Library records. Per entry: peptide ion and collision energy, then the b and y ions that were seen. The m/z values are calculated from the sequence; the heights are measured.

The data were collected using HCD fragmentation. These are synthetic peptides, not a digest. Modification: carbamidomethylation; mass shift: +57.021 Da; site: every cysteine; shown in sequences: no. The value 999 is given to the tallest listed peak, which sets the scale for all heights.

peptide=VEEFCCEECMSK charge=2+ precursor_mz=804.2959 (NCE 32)
147.113 (80) y1 | 229.118 (999) b2 | 234.145 (280) y2 | 358.161 (350) b3 | 365.185 (80) y3 | 505.229 (50) b4 | 525.216 (330) y4 | 552.185 (130) y8++ | 625.719 (50) y9++ | 654.259 (230) y5
783.301 (220) y6 | 943.332 (509) y7 | 1103.362 (659) y8 | 1250.431 (390) y9 | 1379.474 (300) y10

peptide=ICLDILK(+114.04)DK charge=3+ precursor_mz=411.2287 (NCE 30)
147.113 (110) y1 | 252.642 (20) y3++ | 262.140 (290) y2 | 274.122 (509) b2 | 309.184 (20) y4++ | 387.206 (100) b3 | 502.233 (599) b4 | 504.278 (999) y3 | 615.317 (110) b5 | 617.362 (330) y4
730.446 (70) y5 | 845.473 (160) y6

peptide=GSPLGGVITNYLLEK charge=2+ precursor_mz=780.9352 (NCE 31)
145.061 (20) b2 | 147.113 (80) y1 | 242.114 (450) b3 | 276.155 (90) y2 | 355.198 (140) b4 | 389.239 (150) y3 | 412.219 (100) b5 | 469.241 (50) b6 | 502.324 (150) y4 | 568.309 (70) b7
665.387 (130) y5 | 681.393 (20) b8 | 708.909 (280) y13++ | 752.424 (10) y14++ | 779.430 (120) y6 | 880.477 (330) y7 | 896.484 (20) b10 | 993.562 (440) y8 | 1092.630 (100) y9 | 1149.651 (310) y10
1206.673 (999) y11 | 1319.757 (130) y12 | 1416.810 (20) y13

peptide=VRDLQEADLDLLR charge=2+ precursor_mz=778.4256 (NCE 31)
175.119 (430) y1 | 256.177 (120) b2 | 288.203 (40) y2 | 371.204 (170) b3 | 401.287 (999) y3 | 464.230 (30) b8++ | 484.288 (50) b4 | 516.314 (50) y4 | 520.772 (20) b9++ | 578.286 (90) b10++
612.346 (70) b5 | 629.398 (809) y5 | 634.828 (30) b11++ | 728.891 (50) y12++ | 741.389 (170) b6 | 744.425 (80) y6 | 812.426 (50) b7 | 815.462 (230) y7 | 927.453 (769) b8 | 944.505 (150) y8
1040.537 (50) b9 | 1072.563 (100) y9 | 1155.564 (819) b10 | 1185.647 (150) y10 | 1268.648 (140) b11 | 1300.674 (220) y11 | 1381.732 (180) b12